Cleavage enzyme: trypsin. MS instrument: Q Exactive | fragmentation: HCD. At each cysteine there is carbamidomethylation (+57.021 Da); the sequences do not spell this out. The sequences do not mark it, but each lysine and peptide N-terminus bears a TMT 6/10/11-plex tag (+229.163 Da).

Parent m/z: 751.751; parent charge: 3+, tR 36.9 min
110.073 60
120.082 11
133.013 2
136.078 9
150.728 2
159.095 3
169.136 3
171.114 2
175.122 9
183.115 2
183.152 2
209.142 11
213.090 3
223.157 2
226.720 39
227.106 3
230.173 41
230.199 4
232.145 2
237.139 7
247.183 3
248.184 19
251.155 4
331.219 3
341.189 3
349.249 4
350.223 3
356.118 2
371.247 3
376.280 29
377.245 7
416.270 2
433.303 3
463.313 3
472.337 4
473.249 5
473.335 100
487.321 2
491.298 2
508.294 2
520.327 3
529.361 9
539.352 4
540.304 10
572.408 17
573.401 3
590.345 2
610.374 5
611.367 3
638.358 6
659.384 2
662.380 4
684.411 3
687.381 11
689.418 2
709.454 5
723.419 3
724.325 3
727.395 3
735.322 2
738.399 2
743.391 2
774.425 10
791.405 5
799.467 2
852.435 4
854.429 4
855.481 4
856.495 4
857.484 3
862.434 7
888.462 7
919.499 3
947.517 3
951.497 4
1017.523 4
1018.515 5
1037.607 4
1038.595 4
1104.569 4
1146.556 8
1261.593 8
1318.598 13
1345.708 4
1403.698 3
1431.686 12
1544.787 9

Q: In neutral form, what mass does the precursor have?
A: In daltons, 2252.231, from (m/z − 1.00728) × 3.

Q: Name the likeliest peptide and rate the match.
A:
1. FYFSNEEN[Deamidated]GLLHVPK | 0.98

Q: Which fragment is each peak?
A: imm H = 110.07 | imm F = 120.08 | imm Y = 136.08 | int. GL = 171.11 | int. HV-CO = 209.14 | int. LH-CO = 223.16 | cleaved tag = 230.17 | int. HV = 237.14 | int. LH = 251.16 | a1 = 349.25 | int. LHV = 350.22 | y1 = 376.28 | b1 = 377.25 | int. LLHV = 463.31 | y2 = 473.34 | b2 = 540.30 | y3 = 572.41 | y9-NH3²⁺ = 610.37 | a3 = 659.38 | b3 = 687.38 | y4 = 709.45 | b4 = 774.43 | y13²⁺ = 857.48 | b5 = 888.46 | b6 = 1017.52 | b6 iso1 = 1018.52 | b7 = 1146.56 | b8 = 1261.59 | b9 = 1318.60 | a10 = 1403.70 | b10 = 1431.69 | b11 = 1544.79